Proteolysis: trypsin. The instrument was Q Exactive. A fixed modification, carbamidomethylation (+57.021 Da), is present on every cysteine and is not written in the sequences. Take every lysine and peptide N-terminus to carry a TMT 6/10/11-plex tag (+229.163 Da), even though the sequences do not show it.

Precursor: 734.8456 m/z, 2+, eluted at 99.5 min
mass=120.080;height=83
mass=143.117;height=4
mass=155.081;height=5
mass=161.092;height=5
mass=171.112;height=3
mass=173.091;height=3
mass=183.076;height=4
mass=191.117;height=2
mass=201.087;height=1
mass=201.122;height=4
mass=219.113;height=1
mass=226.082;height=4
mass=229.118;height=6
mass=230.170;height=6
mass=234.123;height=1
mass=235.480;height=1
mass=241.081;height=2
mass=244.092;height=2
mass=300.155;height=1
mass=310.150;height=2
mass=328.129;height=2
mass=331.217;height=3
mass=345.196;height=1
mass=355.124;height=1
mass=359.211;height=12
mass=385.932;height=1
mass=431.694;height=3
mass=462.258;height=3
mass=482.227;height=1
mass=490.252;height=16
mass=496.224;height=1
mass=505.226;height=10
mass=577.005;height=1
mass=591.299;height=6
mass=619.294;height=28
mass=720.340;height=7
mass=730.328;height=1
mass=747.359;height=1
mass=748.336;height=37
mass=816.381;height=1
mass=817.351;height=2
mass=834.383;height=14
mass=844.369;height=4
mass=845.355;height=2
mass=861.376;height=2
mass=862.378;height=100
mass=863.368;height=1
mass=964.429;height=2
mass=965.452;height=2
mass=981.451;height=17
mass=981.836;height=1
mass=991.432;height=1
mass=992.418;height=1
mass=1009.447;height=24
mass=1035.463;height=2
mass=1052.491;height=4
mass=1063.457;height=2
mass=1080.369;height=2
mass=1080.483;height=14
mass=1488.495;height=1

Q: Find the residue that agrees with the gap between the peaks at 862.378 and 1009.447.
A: Spacing 147.069 -> phenylalanine (F), residue mass 147.068.

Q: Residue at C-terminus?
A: Alanine, i.e. A.

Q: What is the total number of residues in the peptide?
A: Its length is 11 residues.

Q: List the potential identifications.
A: EMEENFAVEAA
Confidence in the match: confident, 99%

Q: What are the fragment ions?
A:
120.080: imm(F)
143.117: AV-CO internal
161.092: y2
171.112: AV internal
173.091: EA-CO internal
183.076: EA-H2O internal
191.117: FA-CO internal
201.087: EA internal
201.122: VE-CO internal
219.113: FA internal
226.082: EN-H2O internal
229.118: VE internal
230.170: whole tag
244.092: EN internal
300.155: AVE internal
331.217: a1
359.211: b1
462.258: a2
490.252: b2
591.299: a3
619.294: b3
720.340: a4
730.328: b4-H2O
748.336: b4
834.383: a5
844.369: b5-H2O
845.355: b5-NH3
862.378: b5
981.451: a6
991.432: b6-H2O
992.418: b6-NH3
1009.447: b6
1052.491: a7
1063.457: b7-NH3
1080.483: b7

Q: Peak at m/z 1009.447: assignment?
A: m/z 1009.447 is identified as b6, representing the first 6 residues (EMEENF), charge 1+.

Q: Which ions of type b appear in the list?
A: b1, b2, b3, b4, b5, b6 and b7.

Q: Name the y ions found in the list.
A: y2.

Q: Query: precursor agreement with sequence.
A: A theoretical m/z of 734.8450 puts the error at +0.8 ppm.